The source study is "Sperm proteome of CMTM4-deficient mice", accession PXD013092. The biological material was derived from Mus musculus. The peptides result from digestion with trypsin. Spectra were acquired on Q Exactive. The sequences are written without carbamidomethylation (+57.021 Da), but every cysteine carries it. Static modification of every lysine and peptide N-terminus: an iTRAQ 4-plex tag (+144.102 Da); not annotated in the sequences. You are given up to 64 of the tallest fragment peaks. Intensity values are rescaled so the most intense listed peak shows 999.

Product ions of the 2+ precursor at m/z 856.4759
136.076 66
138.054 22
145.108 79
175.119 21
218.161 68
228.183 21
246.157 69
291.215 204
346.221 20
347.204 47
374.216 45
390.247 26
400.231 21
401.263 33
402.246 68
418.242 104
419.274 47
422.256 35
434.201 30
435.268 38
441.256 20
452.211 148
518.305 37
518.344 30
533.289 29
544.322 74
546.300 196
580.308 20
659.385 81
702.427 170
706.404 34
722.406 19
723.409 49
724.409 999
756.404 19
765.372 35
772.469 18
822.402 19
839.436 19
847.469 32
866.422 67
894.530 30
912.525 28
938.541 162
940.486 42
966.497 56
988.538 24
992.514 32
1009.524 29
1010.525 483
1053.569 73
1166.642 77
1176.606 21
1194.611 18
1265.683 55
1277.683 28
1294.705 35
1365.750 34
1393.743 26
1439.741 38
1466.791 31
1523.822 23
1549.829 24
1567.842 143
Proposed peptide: TTAQLLTDPSVQK with a sodium ion in place of a proton (+21.982 Da) (unlocalised)
Probability: 90%
Next best: none found
Protein: Ciliary microtubule inner protein 2A (Cimip2a, Q9D4K5); Position in protein: 38-50
What each peak is: 1010.525: b8; 291.215: y1; 546.300: b4; 702.427: y5; 418.242: b3; 659.385: b5; 145.108: whole tag; 1166.642: y9; 1053.569: y8; 246.157: b1; 402.246: y2-NH3; 218.161: a1; 347.204: b2; 419.274: y2; 940.486: y7; 518.305: a4; 1294.705: y10; 1365.750: y11; 401.263: y2-H2O; 847.469: precursor-H2O^2; 992.514: b8-H2O; 1466.791: y12; 518.344: y3; 1277.683: y10-NH3; 390.247: a3; 1176.606: b10-H2O; 400.231: b3-H2O; 822.402: y6-NH3; 839.436: y6; 772.469: b6; 1194.611: b10